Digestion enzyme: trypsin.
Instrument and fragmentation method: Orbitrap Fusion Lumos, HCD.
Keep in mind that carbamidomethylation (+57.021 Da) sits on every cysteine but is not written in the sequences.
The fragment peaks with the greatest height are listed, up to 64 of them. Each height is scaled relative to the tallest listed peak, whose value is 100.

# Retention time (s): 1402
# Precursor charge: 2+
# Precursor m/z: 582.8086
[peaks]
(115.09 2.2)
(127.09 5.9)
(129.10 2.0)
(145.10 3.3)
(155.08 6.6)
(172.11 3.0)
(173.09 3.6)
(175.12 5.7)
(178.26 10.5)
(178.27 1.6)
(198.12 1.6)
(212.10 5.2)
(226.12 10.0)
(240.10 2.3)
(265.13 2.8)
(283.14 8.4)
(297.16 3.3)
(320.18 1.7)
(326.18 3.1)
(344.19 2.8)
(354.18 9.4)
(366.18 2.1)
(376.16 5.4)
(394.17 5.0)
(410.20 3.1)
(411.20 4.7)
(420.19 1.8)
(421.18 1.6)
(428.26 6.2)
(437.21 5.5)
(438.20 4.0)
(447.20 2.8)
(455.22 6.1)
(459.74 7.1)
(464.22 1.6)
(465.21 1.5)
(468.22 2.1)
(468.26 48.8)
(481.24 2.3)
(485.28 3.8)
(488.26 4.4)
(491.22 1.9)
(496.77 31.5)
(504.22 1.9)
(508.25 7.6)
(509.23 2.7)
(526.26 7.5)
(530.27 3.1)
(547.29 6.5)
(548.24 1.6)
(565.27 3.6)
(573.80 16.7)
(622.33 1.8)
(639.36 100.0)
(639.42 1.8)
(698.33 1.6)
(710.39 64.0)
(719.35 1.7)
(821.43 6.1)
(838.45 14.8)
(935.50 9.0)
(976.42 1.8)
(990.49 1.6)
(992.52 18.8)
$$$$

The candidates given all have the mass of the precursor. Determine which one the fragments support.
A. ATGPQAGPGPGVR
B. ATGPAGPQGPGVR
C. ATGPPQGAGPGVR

Choose A, ATGPQAGPGPGVR. b and y ions matched in the spectrum: 16 for A, 13 for B and 11 for C.

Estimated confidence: 99%
Peaks accounted for: y1 = 175.12, y4 = 428.26, y5 = 485.28, y7 = 639.36, y7++ = 320.18, y8 = 710.39, y9 = 838.45, y10 = 935.50, y10++ = 468.26, y11 = 992.52, y11++ = 496.77, y12++ = 547.29, b2 = 173.09, b5 = 455.22, b6 = 526.26, b12 = 990.49, y7-NH3 = 622.33, y9-NH3 = 821.43, y10-NH3++ = 459.74, y11-NH3++ = 488.26, b2-H2O = 155.08, b3-H2O = 212.10, b5-H2O = 437.21, b5-NH3 = 438.20, b6-H2O = 508.25, b6-NH3 = 509.23, b7-H2O = 565.27, b9-H2O = 719.35, a2 = 145.10, precursor-H2O++ = 573.80, internal-PQ-CO = 198.12, internal-PQ = 226.12, internal-GPQ = 283.14, internal-PQA = 297.16, internal-GPQA = 354.18